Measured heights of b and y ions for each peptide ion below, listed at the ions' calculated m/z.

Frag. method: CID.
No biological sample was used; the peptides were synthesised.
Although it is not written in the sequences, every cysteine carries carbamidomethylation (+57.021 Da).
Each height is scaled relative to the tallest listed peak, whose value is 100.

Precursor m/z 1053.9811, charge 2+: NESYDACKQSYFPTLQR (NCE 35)
303.178 [2] "y(2)" | 331.125 [1] "b(3)" | 416.262 [4] "y(3)" | 494.188 [1] "b(4)" | 506.267 [1] "y(8)^2+" | 517.309 [2] "y(4)" | 570.296 [1] "y(9)^2+" | 592.238 [3] "b(10)^2+" |
609.215 [7] "b(5)" | 614.362 [100] "y(5)" | 634.343 [4] "y(10)^2+" | 673.770 [1] "b(11)^2+" | 680.252 [4] "b(6)" | 714.359 [2] "y(11)^2+" | 749.877 [24] "y(12)^2+" | 761.430 [72] "y(6)" |
807.391 [13] "y(13)^2+" | 840.283 [8] "b(7)" | 888.922 [9] "y(14)^2+" | 902.896 [1] "b(15)^2+" | 924.494 [26] "y(7)" | 932.438 [77] "y(15)^2+" | 968.378 [12] "b(8)" | 996.960 [6] "y(16)^2+" |
1011.526 [79] "y(8)" | 1096.436 [18] "b(9)" | 1139.584 [68] "y(9)" | 1183.468 [7] "b(10)" | 1267.679 [26] "y(10)" | 1346.532 [15] "b(11)" | 1427.710 [32] "y(11)" | 1493.600 [33] "b(12)" |
1498.747 [36] "y(12)" | 1590.653 [2] "b(13)" | 1613.774 [11] "y(13)" | 1691.701 [2] "b(14)" | 1776.837 [3] "y(14)" | 1804.785 [4] "b(15)" | 1863.869 [3] "y(15)" | 1932.843 [6] "b(16)"

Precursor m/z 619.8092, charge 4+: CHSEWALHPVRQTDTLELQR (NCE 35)
175.119 [1] "y(1)" | 193.068 [1] "b(3)^2+" | 298.097 [5] "b(2)" | 303.178 [1] "y(2)" | 329.698 [1] "y(5)^2+" | 350.629 [1] "b(5)^2+" | 373.499 [1] "b(9)^3+" | 385.129 [1] "b(3)" |
386.148 [1] "b(6)^2+" | 416.262 [4] "y(3)" | 420.562 [1] "y(10)^3+" | 442.690 [1] "b(7)^2+" | 453.584 [1] "y(11)^3+" | 458.556 [1] "b(11)^3+" | 485.935 [3] "y(12)^3+" | 488.259 [4] "y(8)^2+" |
511.219 [11] "b(8)^2+" | 514.171 [2] "b(4)" | 531.622 [12] "y(13)^3+" | 534.925 [1] "b(13)^3+" | 545.304 [5] "y(4)" | 559.745 [1] "b(9)^2+" | 569.316 [2] "y(14)^3+" | 573.267 [9] "b(14)^3+" |
592.995 [3] "y(15)^3+" | 606.950 [3] "b(15)^3+" | 609.280 [1] "b(10)^2+" | 630.339 [1] "y(10)^2+" | 644.644 [1] "b(16)^3+" | 655.022 [12] "y(16)^3+" | 658.388 [2] "y(5)" | 679.873 [2] "y(11)^2+" |
687.658 [3] "b(17)^3+" | 698.036 [4] "y(17)^3+" | 700.251 [1] "b(5)" | 725.353 [1] "b(18)^3+" | 728.399 [100] "y(12)^2+" | 759.436 [10] "y(6)" | 771.288 [3] "b(6)" | 796.929 [15] "y(13)^2+" |
801.883 [1] "b(13)^2+" | 859.397 [1] "b(14)^2+" | 874.463 [1] "y(7)" | 884.372 [11] "b(7)" | 888.989 [1] "y(15)^2+" | 909.921 [1] "b(15)^2+" | 966.463 [1] "b(16)^2+" | 975.511 [1] "y(8)" |
982.029 [1] "y(16)^2+" | 1021.431 [1] "b(8)" | 1046.550 [1] "y(17)^2+" | 1087.526 [1] "b(18)^2+" | 1103.569 [1] "y(9)" | 1118.484 [1] "b(9)" | 1217.552 [1] "b(10)"

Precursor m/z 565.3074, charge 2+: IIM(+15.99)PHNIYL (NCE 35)
227.175 [4] "b(2)" | 295.165 [9] "y(2)" | 330.179 [1] "y(5)^2+" | 361.686 [1] "b(6)^2+" | 374.211 [7] "b(3)" | 408.249 [1] "y(3)" | 418.228 [4] "b(7)^2+" | 452.223 [5] "y(7)^2+" |
499.760 [100] "b(8)^2+" | 508.765 [19] "y(8)^2+" | 522.292 [3] "y(4)" | 608.323 [1] "b(5)" | 659.351 [2] "y(5)" | 722.365 [2] "b(6)" | 756.404 [13] "y(6)" | 835.449 [18] "b(7)" |
903.439 [15] "y(7)" | 998.513 [9] "b(8)" | 1016.523 [2] "y(8)"

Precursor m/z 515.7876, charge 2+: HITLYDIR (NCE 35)
175.119 [4] "y(1)" | 233.145 [1] "b(4)^2+" | 251.150 [27] "b(2)" | 288.203 [100] "y(2)" | 352.198 [2] "b(3)" | 372.190 [1] "b(6)^2+" | 403.230 [1] "y(3)" | 428.732 [1] "b(7)^2+" |
447.258 [2] "y(7)^2+" | 465.282 [2] "b(4)" | 566.293 [3] "y(4)" | 628.345 [2] "b(5)" | 679.377 [4] "y(5)" | 743.372 [94] "b(6)" | 780.425 [68] "y(6)" | 856.456 [1] "b(7)" |
893.509 [8] "y(7)"

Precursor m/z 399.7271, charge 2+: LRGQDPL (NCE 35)
132.102 [1] "y(1)" | 229.155 [78] "y(2)" | 270.192 [6] "b(2)" | 285.653 [2] "b(5)^2+" | 327.214 [1] "b(3)" | 334.180 [46] "b(6)^2+" | 344.182 [11] "y(3)" | 455.272 [12] "b(4)" |
472.240 [1] "y(4)" | 529.262 [5] "y(5)" | 570.299 [100] "b(5)" | 667.352 [11] "b(6)" | 685.363 [2] "y(6)"